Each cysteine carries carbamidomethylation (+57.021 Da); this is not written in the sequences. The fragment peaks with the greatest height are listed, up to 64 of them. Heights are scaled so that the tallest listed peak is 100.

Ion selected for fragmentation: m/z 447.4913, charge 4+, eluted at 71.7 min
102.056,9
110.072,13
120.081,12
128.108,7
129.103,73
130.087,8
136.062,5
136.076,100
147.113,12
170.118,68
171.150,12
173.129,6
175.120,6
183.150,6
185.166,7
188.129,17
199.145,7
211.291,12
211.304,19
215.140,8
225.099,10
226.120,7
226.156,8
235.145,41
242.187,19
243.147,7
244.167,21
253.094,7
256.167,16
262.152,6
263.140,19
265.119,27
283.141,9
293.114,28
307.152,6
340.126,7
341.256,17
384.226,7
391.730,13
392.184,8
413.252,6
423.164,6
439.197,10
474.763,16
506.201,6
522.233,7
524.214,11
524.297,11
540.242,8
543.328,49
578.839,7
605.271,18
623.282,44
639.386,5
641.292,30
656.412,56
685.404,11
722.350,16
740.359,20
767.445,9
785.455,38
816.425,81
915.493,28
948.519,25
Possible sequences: {"VSHDTTVVYELGNKPK": 0.99}
Chemical formula: C79H127N21O26
Mass error: +5.6 ppm
Intensity explained: 64%
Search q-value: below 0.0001
Order not fixed by the main ion series: V1-D4, G12-K14
Assignments:
102.056,9 [imm(E)]
110.072,13 [imm(H)]
120.081,12 [unassigned]
128.108,7 [unassigned]
129.103,73 [y1-18]
130.087,8 [y1-17]
136.062,5 [unassigned]
136.076,100 [imm(Y)]
147.113,12 [y1]
170.118,68 [unassigned]
171.150,12 [int. VV-28]
173.129,6 [unassigned]
175.120,6 [unassigned]
183.150,6 [unassigned]
185.166,7 [unassigned]
188.129,17 [unassigned]
199.145,7 [int. VV]
211.291,12 [unassigned]
211.304,19 [unassigned]
215.140,8 [unassigned]
225.099,10 [int. SH]
226.120,7 [unassigned]
226.156,8 [y2-18]
235.145,41 [y4-17^2+]
242.187,19 [unassigned]
243.147,7 [int. NK]
244.167,21 [y2]
253.094,7 [int. HD]
256.167,16 [unassigned]
262.152,6 [unassigned]
263.140,19 [int. VY]
265.119,27 [int. YE-28]
283.141,9 [unassigned]
293.114,28 [int. YE]
307.152,6 [unassigned]
340.126,7 [int. SHD]
341.256,17 [unassigned]
384.226,7 [y7-18^2+]
391.730,13 [unassigned]
392.184,8 [int. VYE]
413.252,6 [int. LGNK]
423.164,6 [unassigned]
439.197,10 [b4]
474.763,16 [y8^2+]
506.201,6 [unassigned]
522.233,7 [b5-18]
524.214,11 [unassigned]
524.297,11 [y9^2+]
540.242,8 [b5]
543.328,49 [y5]
578.839,7 [unassigned]
605.271,18 [unassigned]
623.282,44 [b6-18]
639.386,5 [y6-17]
641.292,30 [b6]
656.412,56 [y6]
685.404,11 [unassigned]
722.350,16 [b7-18]
740.359,20 [b7]
767.445,9 [y7-18]
785.455,38 [y7]
816.425,81 [unassigned]
915.493,28 [unassigned]
948.519,25 [y8]

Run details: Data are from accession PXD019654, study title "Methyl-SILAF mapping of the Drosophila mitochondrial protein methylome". Species of origin: Drosophila melanogaster. Cleaved with trypsin. Fragmented using HCD.